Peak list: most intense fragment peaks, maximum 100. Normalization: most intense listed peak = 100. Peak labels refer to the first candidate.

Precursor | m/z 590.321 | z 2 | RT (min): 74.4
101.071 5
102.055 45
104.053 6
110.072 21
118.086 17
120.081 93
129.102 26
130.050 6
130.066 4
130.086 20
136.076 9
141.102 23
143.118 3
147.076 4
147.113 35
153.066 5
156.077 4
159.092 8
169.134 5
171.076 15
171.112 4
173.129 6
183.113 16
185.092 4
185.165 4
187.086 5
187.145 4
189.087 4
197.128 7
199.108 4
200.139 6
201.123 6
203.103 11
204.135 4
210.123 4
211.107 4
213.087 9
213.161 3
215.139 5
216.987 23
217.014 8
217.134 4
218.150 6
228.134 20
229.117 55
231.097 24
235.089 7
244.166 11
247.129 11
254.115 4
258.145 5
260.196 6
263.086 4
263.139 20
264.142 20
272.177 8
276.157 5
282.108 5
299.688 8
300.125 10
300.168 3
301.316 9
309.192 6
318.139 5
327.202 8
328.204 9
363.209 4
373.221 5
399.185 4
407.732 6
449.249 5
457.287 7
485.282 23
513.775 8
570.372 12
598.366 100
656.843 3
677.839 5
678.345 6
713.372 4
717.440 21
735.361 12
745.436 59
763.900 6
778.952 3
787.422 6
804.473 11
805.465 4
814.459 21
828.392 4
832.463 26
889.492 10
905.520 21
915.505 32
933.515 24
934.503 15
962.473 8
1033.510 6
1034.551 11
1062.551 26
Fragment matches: immonium Q at 101.071, immonium E at 102.055, y1 at 118.086, immonium F at 120.081, y2-H2O at 229.117, y2 at 247.129, b5^2 at 299.688, b6^2 at 373.221, b7-H2O^2 at 407.732, a4 at 457.287, b4 at 485.282, a5 at 570.372, b5 at 598.366, a6 at 717.440, b6 at 745.436, a7 at 804.473, b7-H2O at 814.459, b7 at 832.463, a8 at 905.520, b8-H2O at 915.505, b8 at 933.515, b9 at 1062.551
What it could be:
1. RQSILFSTEV [near certain]
Mods: none; Molecular formula: C52H86N14O17; Calculated monoisotopic mass: 1178.6295 Da; Explained intensity: 49%; Bonds covered: 6 of 9; Protein match: Breakpoint cluster region protein (Bcr, Q6PAJ1); Neutral mass: 1178.627 Da; Residues whose order the peaks leave open: R1-I4

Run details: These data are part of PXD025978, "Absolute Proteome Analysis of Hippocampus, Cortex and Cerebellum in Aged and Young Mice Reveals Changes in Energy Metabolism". The sample under study is from Mus musculus. Label-free total protein approach proteomics comparing young (1 month) and aged (22 month) mouse brains. Hippocampus, frontal cortex and cerebellum from five animals per age group were analysed to assess age-related changes in energy metabolism and neurotransmission proteins. Experimental condition: strain: C57BL/10J; extract: SDS lysate, MED FASP LysC and trypsin digest. The enzyme used for digestion was trypsin. Instrument and fragmentation method: Q Exactive HF, HCD.